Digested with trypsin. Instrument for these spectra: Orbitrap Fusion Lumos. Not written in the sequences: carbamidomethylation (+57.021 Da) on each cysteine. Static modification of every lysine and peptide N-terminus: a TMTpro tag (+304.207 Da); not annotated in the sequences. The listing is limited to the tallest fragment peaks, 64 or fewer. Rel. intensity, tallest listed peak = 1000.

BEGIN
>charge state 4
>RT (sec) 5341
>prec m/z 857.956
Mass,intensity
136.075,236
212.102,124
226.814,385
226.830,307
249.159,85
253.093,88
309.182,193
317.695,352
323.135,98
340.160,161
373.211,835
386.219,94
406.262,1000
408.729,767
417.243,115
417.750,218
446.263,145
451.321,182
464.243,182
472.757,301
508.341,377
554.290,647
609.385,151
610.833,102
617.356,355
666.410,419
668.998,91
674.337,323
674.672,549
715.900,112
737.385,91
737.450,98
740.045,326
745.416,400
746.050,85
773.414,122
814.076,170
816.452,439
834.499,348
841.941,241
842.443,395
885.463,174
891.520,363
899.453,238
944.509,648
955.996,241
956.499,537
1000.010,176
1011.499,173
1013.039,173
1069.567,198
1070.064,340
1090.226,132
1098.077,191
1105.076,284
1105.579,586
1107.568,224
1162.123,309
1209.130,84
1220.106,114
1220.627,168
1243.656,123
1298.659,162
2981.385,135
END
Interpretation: no confident match